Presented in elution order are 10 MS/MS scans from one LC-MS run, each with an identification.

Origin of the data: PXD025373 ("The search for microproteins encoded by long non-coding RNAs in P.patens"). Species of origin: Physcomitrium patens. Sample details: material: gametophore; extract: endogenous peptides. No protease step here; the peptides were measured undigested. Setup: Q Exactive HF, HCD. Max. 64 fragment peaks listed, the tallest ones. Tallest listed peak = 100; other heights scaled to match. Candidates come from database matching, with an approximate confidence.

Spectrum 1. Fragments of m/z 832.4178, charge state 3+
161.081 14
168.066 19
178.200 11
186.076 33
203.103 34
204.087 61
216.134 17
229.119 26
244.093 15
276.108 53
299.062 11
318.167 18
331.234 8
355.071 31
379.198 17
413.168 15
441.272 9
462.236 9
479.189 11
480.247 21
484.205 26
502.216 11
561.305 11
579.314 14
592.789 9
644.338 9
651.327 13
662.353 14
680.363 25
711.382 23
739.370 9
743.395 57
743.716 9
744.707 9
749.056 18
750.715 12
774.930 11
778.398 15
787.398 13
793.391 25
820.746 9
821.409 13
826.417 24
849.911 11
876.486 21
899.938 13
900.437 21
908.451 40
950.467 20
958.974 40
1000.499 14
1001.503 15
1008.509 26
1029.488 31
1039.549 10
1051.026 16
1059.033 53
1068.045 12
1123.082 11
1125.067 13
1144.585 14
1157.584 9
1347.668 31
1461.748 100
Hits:
- YSKTVTPVYNGQKPKAENENEV: 99%
Molecular formula: C109H171N29O38 | Cleavages seen: 11 of 21 | Protein's organism: Physcomitrium patens
Labelled peaks:
161.081 14 ?
168.066 19 ?
178.200 11 ?
186.076 33 ?
203.103 34 ?
204.087 61 ?
216.134 17 ?
229.119 26 y2-H2O
244.093 15 ?
276.108 53 ?
299.062 11 ?
318.167 18 ?
331.234 8 ?
355.071 31 ?
379.198 17 b3
413.168 15 ?
441.272 9 ?
462.236 9 b4-H2O
479.189 11 ?
480.247 21 b4
484.205 26 ?
502.216 11 ?
561.305 11 b5-H2O
579.314 14 b5
592.789 9 ?
644.338 9 ?
651.327 13 ?
662.353 14 b6-H2O
680.363 25 b6
711.382 23 ?
739.370 9 ?
743.395 57 ?
743.716 9 ?
744.707 9 ?
749.056 18 y20³⁺
750.715 12 ?
774.930 11 ?
778.398 15 ?
787.398 13 ?
793.391 25 ?
820.746 9 ?
821.409 13 ?
826.417 24 prec-H2O³⁺
849.911 11 ?
876.486 21 b8
899.938 13 y16-NH3²⁺
900.437 21 y16-NH3²⁺ M+1
908.451 40 y16²⁺
950.467 20 y17-NH3²⁺
958.974 40 y17²⁺
1000.499 14 ?
1001.503 15 ?
1008.509 26 y18²⁺
1029.488 31 y9
1039.549 10 b9
1051.026 16 ?
1059.033 53 y19²⁺
1068.045 12 b19²⁺
1123.082 11 y20²⁺
1125.067 13 b20²⁺
1144.585 14 ?
1157.584 9 y10
1347.668 31 ?
1461.748 100 ?

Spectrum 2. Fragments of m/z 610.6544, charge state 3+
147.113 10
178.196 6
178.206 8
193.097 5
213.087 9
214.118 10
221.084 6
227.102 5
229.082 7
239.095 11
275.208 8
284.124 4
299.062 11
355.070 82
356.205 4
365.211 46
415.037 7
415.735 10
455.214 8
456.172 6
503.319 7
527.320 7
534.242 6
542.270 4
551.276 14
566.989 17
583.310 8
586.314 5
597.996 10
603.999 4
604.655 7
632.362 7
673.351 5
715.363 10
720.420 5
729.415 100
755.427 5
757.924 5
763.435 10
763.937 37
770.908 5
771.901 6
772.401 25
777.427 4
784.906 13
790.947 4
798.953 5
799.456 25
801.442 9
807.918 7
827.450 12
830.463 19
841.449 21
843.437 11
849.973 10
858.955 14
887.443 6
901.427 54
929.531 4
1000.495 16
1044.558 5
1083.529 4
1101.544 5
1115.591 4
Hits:
- (+42.01)-ADSSAKIADVTPEVEKK: 99%
Molecular formula: C78H132N20O30 | Cleavages seen: 12 of 16 | Protein's organism: Physcomitrium patens
Labelled peaks:
147.113 10 y1
178.196 6 ?
178.206 8 ?
193.097 5 ?
213.087 9 ?
214.118 10 ?
221.084 6 ?
227.102 5 internal PE
229.082 7 b2
239.095 11 ?
275.208 8 y2
284.124 4 ?
299.062 11 ?
355.070 82 ?
356.205 4 y6-H2O²⁺
365.211 46 y6²⁺
415.037 7 ?
415.735 10 y7²⁺
455.214 8 internal PEVE
456.172 6 b5-H2O
503.319 7 y4
527.320 7 ?
534.242 6 ?
542.270 4 b11-H2O²⁺
551.276 14 b11²⁺
566.989 17 ?
583.310 8 internal PEVEK
586.314 5 ?
597.996 10 ?
603.999 4 ?
604.655 7 prec-H2O³⁺
632.362 7 y5
673.351 5 ?
715.363 10 b7
720.420 5 ?
729.415 100 y6
755.427 5 ?
757.924 5 y14²⁺
763.435 10 ?
763.937 37 ?
770.908 5 ?
771.901 6 ?
772.401 25 ?
777.427 4 ?
784.906 13 ?
790.947 4 ?
798.953 5 ?
799.456 25 ?
801.442 9 y15²⁺
807.918 7 ?
827.450 12 ?
830.463 19 y7
841.449 21 ?
843.437 11 ?
849.973 10 ?
858.955 14 y16²⁺
887.443 6 ?
901.427 54 b9
929.531 4 y8
1000.495 16 b10
1044.558 5 y9
1083.529 4 b11-H2O
1101.544 5 b11
1115.591 4 y10

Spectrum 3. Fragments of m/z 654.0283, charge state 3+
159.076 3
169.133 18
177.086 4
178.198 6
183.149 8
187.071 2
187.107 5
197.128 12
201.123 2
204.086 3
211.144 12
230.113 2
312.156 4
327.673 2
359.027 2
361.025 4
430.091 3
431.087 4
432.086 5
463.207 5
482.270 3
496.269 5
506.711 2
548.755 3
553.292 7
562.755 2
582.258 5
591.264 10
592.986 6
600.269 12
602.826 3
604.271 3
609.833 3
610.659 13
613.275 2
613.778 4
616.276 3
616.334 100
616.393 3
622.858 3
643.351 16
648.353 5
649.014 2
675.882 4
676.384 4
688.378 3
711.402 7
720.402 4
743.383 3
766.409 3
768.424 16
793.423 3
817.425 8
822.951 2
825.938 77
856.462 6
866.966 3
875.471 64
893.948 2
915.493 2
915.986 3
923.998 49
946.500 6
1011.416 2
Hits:
- IPVDNARPLQNVNGRPVT: 99%
Molecular formula: C84H142N28O26 | Cleavages seen: 10 of 17
Labelled peaks:
159.076 3 ?
169.133 18 internal PV-CO
177.086 4 ?
178.198 6 ?
183.149 8 a2
187.071 2 ?
187.107 5 ?
197.128 12 internal PV
201.123 2 y2-H2O
204.086 3 ?
211.144 12 b2
230.113 2 ?
312.156 4 internal PVD
327.673 2 ?
359.027 2 ?
361.025 4 ?
430.091 3 ?
431.087 4 ?
432.086 5 ?
463.207 5 ?
482.270 3 ?
496.269 5 ?
506.711 2 ?
548.755 3 ?
553.292 7 ?
562.755 2 ?
582.258 5 ?
591.264 10 ?
592.986 6 ?
600.269 12 ?
602.826 3 ?
604.271 3 ?
609.833 3 b11²⁺
610.659 13 ?
613.275 2 ?
613.778 4 ?
616.276 3 ?
616.334 100 y17³⁺
616.393 3 ?
622.858 3 ?
643.351 16 y6
648.353 5 prec-NH3³⁺
649.014 2 ?
675.882 4 y12²⁺
676.384 4 y12²⁺ M+1
688.378 3 ?
711.402 7 y13²⁺
720.402 4 ?
743.383 3 ?
766.409 3 ?
768.424 16 y14²⁺
793.423 3 ?
817.425 8 y15-NH3²⁺
822.951 2 b15²⁺
825.938 77 y15²⁺
856.462 6 y8
866.966 3 ?
875.471 64 y16²⁺
893.948 2 ?
915.493 2 y17-NH3²⁺
915.986 3 y17-NH3²⁺ M+1
923.998 49 y17²⁺
946.500 6 ?
1011.416 2 ?

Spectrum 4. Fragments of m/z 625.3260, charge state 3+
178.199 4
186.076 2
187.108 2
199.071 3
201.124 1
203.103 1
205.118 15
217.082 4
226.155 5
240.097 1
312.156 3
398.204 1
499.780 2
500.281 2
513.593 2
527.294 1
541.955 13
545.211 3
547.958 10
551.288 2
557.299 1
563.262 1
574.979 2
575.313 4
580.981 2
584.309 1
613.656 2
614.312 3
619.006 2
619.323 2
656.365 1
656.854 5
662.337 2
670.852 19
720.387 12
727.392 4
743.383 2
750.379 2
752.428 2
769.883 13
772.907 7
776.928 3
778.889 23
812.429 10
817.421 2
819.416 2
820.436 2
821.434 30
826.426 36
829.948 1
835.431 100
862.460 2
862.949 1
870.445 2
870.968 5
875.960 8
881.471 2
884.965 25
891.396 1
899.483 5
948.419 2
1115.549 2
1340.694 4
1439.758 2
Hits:
- ESLPKTKDWREEGIVS: 99%
Molecular formula: C82H132N22O28 | Cleavages seen: 8 of 15 | Protein's organism: Physcomitrium patens
Labelled peaks:
178.199 4 ?
186.076 2 ?
187.108 2 y2-H2O
199.071 3 b2-H2O
201.124 1 internal SL
203.103 1 ?
205.118 15 y2
217.082 4 b2
226.155 5 internal PK
240.097 1 ?
312.156 3 b3-H2O
398.204 1 ?
499.780 2 ?
500.281 2 ?
513.593 2 ?
527.294 1 ?
541.955 13 ?
545.211 3 ?
547.958 10 ?
551.288 2 ?
557.299 1 ?
563.262 1 ?
574.979 2 ?
575.313 4 ?
580.981 2 ?
584.309 1 ?
613.656 2 ?
614.312 3 ?
619.006 2 ?
619.323 2 prec-H2O³⁺
656.365 1 b6
656.854 5 ?
662.337 2 ?
670.852 19 ?
720.387 12 ?
727.392 4 ?
743.383 2 ?
750.379 2 b12²⁺
752.428 2 ?
769.883 13 b13-H2O²⁺
772.907 7 y13²⁺
776.928 3 ?
778.889 23 b13²⁺
812.429 10 ?
817.421 2 ?
819.416 2 ?
820.436 2 ?
821.434 30 ?
826.426 36 b14-H2O²⁺
829.948 1 ?
835.431 100 b14²⁺
862.460 2 ?
862.949 1 ?
870.445 2 ?
870.968 5 ?
875.960 8 b15-H2O²⁺
881.471 2 b8-H2O
884.965 25 b15²⁺
891.396 1 ?
899.483 5 b8
948.419 2 ?
1115.549 2 ?
1340.694 4 ?
1439.758 2 ?

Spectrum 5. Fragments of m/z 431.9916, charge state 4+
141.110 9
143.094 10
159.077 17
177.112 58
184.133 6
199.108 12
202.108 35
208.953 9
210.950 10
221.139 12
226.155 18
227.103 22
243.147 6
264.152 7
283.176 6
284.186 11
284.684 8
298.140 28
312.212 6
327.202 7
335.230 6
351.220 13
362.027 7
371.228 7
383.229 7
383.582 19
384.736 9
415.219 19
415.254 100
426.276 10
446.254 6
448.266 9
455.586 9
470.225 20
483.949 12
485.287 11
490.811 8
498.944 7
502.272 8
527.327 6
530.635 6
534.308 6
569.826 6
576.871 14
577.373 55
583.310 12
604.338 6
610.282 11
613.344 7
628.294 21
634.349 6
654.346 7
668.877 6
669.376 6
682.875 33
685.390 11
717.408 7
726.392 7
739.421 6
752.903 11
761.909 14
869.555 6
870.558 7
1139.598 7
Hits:
- ASPKEDIKDKIPEAIA: 90%
Molecular formula: C76H129N19O26 | Cleavages seen: 5 of 15 | Protein's organism: Physcomitrium patens
Labelled peaks:
141.110 9 ?
143.094 10 ?
159.077 17 b2
177.112 58 ?
184.133 6 ?
199.108 12 ?
202.108 35 ?
208.953 9 ?
210.950 10 ?
221.139 12 ?
226.155 18 ?
227.103 22 ?
243.147 6 ?
264.152 7 ?
283.176 6 ?
284.186 11 ?
284.684 8 ?
298.140 28 ?
312.212 6 ?
327.202 7 ?
335.230 6 ?
351.220 13 ?
362.027 7 ?
371.228 7 y7²⁺
383.229 7 ?
383.582 19 ?
384.736 9 ?
415.219 19 ?
415.254 100 ?
426.276 10 ?
446.254 6 ?
448.266 9 ?
455.586 9 ?
470.225 20 ?
483.949 12 ?
485.287 11 ?
490.811 8 ?
498.944 7 ?
502.272 8 ?
527.327 6 ?
530.635 6 ?
534.308 6 ?
569.826 6 ?
576.871 14 ?
577.373 55 ?
583.310 12 ?
604.338 6 b11-H2O²⁺
610.282 11 b6-H2O
613.344 7 ?
628.294 21 b6
634.349 6 ?
654.346 7 ?
668.877 6 ?
669.376 6 ?
682.875 33 ?
685.390 11 ?
717.408 7 ?
726.392 7 b13²⁺
739.421 6 ?
752.903 11 b14-H2O²⁺
761.909 14 b14²⁺
869.555 6 ?
870.558 7 ?
1139.598 7 ?

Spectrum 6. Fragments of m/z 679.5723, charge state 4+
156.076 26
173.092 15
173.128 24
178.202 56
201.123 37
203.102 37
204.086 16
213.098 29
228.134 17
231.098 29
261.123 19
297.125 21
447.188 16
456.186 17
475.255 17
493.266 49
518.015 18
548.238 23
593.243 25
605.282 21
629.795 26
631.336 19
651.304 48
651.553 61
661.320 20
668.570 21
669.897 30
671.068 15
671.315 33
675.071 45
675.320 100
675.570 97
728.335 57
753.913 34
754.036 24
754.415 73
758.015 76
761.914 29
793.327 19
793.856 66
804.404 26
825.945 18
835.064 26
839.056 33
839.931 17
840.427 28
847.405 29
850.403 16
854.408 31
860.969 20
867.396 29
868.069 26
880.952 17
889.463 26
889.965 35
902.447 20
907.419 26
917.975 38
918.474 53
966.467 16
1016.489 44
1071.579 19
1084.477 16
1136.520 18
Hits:
- LSDKSELENLMNKEKYAEHQDGH: 99%
Molecular formula: C114H179N33O42S | Cleavages seen: 14 of 22 | Protein's organism: Physcomitrium patens
Labelled peaks:
156.076 26 y1
173.092 15 ?
173.128 24 a2
178.202 56 ?
201.123 37 b2
203.102 37 ?
204.086 16 ?
213.098 29 y2
228.134 17 internal NL
231.098 29 ?
261.123 19 ?
297.125 21 y5²⁺
447.188 16 ?
456.186 17 y4
475.255 17 ?
493.266 49 ?
518.015 18 ?
548.238 23 ?
593.243 25 y5
605.282 21 y15³⁺
629.795 26 ?
631.336 19 ?
651.304 48 y22⁴⁺
651.553 61 y22⁴⁺ M+1
661.320 20 ?
668.570 21 ?
669.897 30 ?
671.068 15 ?
671.315 33 y11²⁺
675.071 45 prec-H2O⁴⁺
675.320 100 prec-NH3⁴⁺
675.570 97 prec-NH3⁴⁺ M+1
728.335 57 y12²⁺
753.913 34 ?
754.036 24 b19³⁺
754.415 73 ?
758.015 76 y19³⁺
761.914 29 ?
793.327 19 y7
793.856 66 y13²⁺
804.404 26 ?
825.945 18 ?
835.064 26 b21³⁺
839.056 33 y21³⁺
839.931 17 ?
840.427 28 ?
847.405 29 ?
850.403 16 y14²⁺
854.408 31 ?
860.969 20 ?
867.396 29 ?
868.069 26 y22³⁺
880.952 17 ?
889.463 26 ?
889.965 35 ?
902.447 20 b8
907.419 26 y15²⁺
917.975 38 ?
918.474 53 ?
966.467 16 ?
1016.489 44 b9
1071.579 19 ?
1084.477 16 y9
1136.520 18 y19²⁺

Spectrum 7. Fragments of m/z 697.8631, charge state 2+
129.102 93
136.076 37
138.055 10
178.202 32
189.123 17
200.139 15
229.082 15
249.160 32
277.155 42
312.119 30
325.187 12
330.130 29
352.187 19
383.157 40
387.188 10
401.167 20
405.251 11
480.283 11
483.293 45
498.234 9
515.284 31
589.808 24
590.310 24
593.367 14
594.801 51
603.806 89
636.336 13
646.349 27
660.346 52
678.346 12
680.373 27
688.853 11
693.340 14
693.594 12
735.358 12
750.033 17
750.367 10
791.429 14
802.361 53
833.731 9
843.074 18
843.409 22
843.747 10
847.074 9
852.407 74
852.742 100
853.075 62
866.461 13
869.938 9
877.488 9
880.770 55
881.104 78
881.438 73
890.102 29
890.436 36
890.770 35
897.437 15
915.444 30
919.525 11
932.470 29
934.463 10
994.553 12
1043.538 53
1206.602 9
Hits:
- (+42.01)-ADTAKSADLKYLG: 99%
Molecular formula: C61H99N15O22 | Cleavages seen: 9 of 12 | Protein's organism: Physcomitrium patens
Labelled peaks:
129.102 93 ?
136.076 37 imm(Y)
138.055 10 ?
178.202 32 ?
189.123 17 y2
200.139 15 ?
229.082 15 b2
249.160 32 ?
277.155 42 ?
312.119 30 b3-H2O
325.187 12 ?
330.130 29 b3
352.187 19 y3
383.157 40 b4-H2O
387.188 10 internal SADL
401.167 20 b4
405.251 11 internal LKY
480.283 11 y4
483.293 45 ?
498.234 9 ?
515.284 31 ?
589.808 24 ?
590.310 24 ?
593.367 14 y5
594.801 51 b11-H2O²⁺
603.806 89 b11²⁺
636.336 13 ?
646.349 27 ?
660.346 52 b12²⁺
678.346 12 ?
680.373 27 ?
688.853 11 prec-H2O²⁺
693.340 14 ?
693.594 12 ?
735.358 12 ?
750.033 17 ?
750.367 10 ?
791.429 14 ?
802.361 53 b8
833.731 9 ?
843.074 18 ?
843.409 22 ?
843.747 10 ?
847.074 9 ?
852.407 74 ?
852.742 100 ?
853.075 62 ?
866.461 13 y8
869.938 9 ?
877.488 9 ?
880.770 55 ?
881.104 78 ?
881.438 73 ?
890.102 29 ?
890.436 36 ?
890.770 35 ?
897.437 15 b9-H2O
915.444 30 b9
919.525 11 ?
932.470 29 ?
934.463 10 ?
994.553 12 y9
1043.538 53 b10
1206.602 9 b11

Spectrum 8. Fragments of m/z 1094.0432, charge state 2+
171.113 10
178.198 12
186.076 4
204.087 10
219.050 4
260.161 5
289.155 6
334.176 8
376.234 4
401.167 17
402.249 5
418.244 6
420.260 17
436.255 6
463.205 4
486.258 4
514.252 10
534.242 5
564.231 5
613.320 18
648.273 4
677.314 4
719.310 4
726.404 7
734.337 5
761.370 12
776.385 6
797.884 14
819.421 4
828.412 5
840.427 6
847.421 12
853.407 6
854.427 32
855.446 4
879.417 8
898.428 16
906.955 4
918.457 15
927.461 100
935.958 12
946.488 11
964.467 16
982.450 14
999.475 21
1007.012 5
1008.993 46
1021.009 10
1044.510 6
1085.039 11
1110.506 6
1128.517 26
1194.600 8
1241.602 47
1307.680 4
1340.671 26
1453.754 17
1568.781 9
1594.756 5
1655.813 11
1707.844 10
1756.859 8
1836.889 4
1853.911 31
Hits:
- VAYPTSDLVIETHKEEDLQ: 99%
Molecular formula: C96H151N23O35 | Cleavages seen: 16 of 18 | Protein's organism: Physcomitrium patens
Labelled peaks:
171.113 10 b2
178.198 12 ?
186.076 4 ?
204.087 10 ?
219.050 4 ?
260.161 5 y2
289.155 6 ?
334.176 8 b3
376.234 4 ?
401.167 17 internal PTSD
402.249 5 ?
418.244 6 ?
420.260 17 ?
436.255 6 ?
463.205 4 ?
486.258 4 ?
514.252 10 internal PTSDL
534.242 5 ?
564.231 5 ?
613.320 18 internal PTSDLV
648.273 4 ?
677.314 4 ?
719.310 4 ?
726.404 7 ?
734.337 5 b7
761.370 12 y6
776.385 6 y13-NH3²⁺
797.884 14 ?
819.421 4 a8
828.412 5 y14²⁺
840.427 6 ?
847.421 12 b8
853.407 6 ?
854.427 32 ?
855.446 4 ?
879.417 8 ?
898.428 16 y7
906.955 4 b16²⁺
918.457 15 y16-H2O²⁺
927.461 100 y16²⁺
935.958 12 ?
946.488 11 b9
964.467 16 b17²⁺
982.450 14 y8-NH3
999.475 21 y8
1007.012 5 ?
1008.993 46 y17²⁺
1021.009 10 b18²⁺
1044.510 6 y18²⁺
1085.039 11 prec-H2O²⁺
1110.506 6 y9-H2O
1128.517 26 y9
1194.600 8 ?
1241.602 47 y10
1307.680 4 ?
1340.671 26 y11
1453.754 17 y12
1568.781 9 y13
1594.756 5 ?
1655.813 11 y14
1707.844 10 ?
1756.859 8 y15
1836.889 4 y16-NH3
1853.911 31 y16

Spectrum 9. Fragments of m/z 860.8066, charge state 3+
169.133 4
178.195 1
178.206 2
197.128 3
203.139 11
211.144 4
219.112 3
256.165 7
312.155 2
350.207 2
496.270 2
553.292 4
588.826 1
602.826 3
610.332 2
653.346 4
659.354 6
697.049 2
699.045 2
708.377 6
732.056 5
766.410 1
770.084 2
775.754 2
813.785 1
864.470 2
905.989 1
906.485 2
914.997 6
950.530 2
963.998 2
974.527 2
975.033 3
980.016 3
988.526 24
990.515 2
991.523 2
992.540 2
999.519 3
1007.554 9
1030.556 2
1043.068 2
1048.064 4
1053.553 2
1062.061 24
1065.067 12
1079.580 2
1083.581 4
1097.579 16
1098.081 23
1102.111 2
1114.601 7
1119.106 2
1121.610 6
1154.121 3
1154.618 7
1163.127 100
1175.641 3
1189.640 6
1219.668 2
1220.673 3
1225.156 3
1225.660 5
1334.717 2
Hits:
- AAIPVDNARPLQNVNGRPVTFFAL: 99%
Molecular formula: C117H186N34O32 | Cleavages seen: 10 of 23
Labelled peaks:
169.133 4 internal PV-CO
178.195 1 ?
178.206 2 ?
197.128 3 internal PV
203.139 11 y2
211.144 4 internal IP
219.112 3 internal FA
256.165 7 b3
312.155 2 internal PVD
350.207 2 y3
496.270 2 ?
553.292 4 ?
588.826 1 ?
602.826 3 ?
610.332 2 ?
653.346 4 ?
659.354 6 y12-NH3²⁺
697.049 2 ?
699.045 2 ?
708.377 6 ?
732.056 5 ?
766.410 1 ?
770.084 2 ?
775.754 2 y21³⁺
813.785 1 ?
864.470 2 ?
905.989 1 ?
906.485 2 ?
914.997 6 ?
950.530 2 ?
963.998 2 ?
974.527 2 ?
975.033 3 ?
980.016 3 ?
988.526 24 b10-NH3
990.515 2 ?
991.523 2 ?
992.540 2 ?
999.519 3 ?
1007.554 9 ?
1030.556 2 ?
1043.068 2 ?
1048.064 4 ?
1053.553 2 ?
1062.061 24 ?
1065.067 12 y19²⁺
1079.580 2 ?
1083.581 4 ?
1097.579 16 ?
1098.081 23 ?
1102.111 2 ?
1114.601 7 y20²⁺
1119.106 2 ?
1121.610 6 y10
1154.121 3 y21-H2O²⁺
1154.618 7 y21-NH3²⁺
1163.127 100 y21²⁺
1175.641 3 ?
1189.640 6 b22²⁺
1219.668 2 y22²⁺
1220.673 3 y11
1225.156 3 b23²⁺
1225.660 5 b23²⁺ M+1
1334.717 2 y12

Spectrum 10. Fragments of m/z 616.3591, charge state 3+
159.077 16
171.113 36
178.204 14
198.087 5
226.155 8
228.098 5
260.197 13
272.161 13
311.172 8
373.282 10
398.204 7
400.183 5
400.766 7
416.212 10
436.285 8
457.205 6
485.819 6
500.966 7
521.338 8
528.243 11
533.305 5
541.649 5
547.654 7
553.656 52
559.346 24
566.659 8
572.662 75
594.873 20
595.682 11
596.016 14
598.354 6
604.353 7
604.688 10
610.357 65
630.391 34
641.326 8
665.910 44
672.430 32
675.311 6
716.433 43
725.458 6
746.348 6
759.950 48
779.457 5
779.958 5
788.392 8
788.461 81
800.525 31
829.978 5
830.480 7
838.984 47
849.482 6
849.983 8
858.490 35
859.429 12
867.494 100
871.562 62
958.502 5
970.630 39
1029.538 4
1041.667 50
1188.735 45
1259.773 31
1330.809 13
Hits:
- LGTGSTAAFAVAKIGELLK: 99%
Molecular formula: C84H143N21O25 | Cleavages seen: 16 of 18
Labelled peaks:
159.077 16 internal GT
171.113 36 b2
178.204 14 ?
198.087 5 ?
226.155 8 ?
228.098 5 ?
260.197 13 y2
272.161 13 b3
311.172 8 b4-H2O
373.282 10 y3
398.204 7 b5-H2O
400.183 5 ?
400.766 7 y7²⁺
416.212 10 b5
436.285 8 y8²⁺
457.205 6 ?
485.819 6 y9²⁺
500.966 7 ?
521.338 8 y10²⁺
528.243 11 ?
533.305 5 ?
541.649 5 ?
547.654 7 ?
553.656 52 ?
559.346 24 y5
566.659 8 ?
572.662 75 ?
594.873 20 y11²⁺
595.682 11 ?
596.016 14 ?
598.354 6 ?
604.353 7 ?
604.688 10 ?
610.357 65 prec-H2O³⁺
630.391 34 y12²⁺
641.326 8 b8-H2O
665.910 44 y13²⁺
672.430 32 y6
675.311 6 ?
716.433 43 y14²⁺
725.458 6 ?
746.348 6 ?
759.950 48 y15²⁺
779.457 5 y16-H2O²⁺
779.958 5 y16-H2O²⁺ M+1
788.392 8 b9-H2O
788.461 81 y16²⁺
800.525 31 y7
829.978 5 y17-H2O²⁺
830.480 7 y17-H2O²⁺ M+1
838.984 47 y17²⁺
849.482 6 ?
849.983 8 ?
858.490 35 y18-H2O²⁺
859.429 12 b10-H2O
867.494 100 y18²⁺
871.562 62 y8
958.502 5 b11-H2O
970.630 39 y9
1029.538 4 b12-H2O
1041.667 50 y10
1188.735 45 y11
1259.773 31 y12
1330.809 13 y13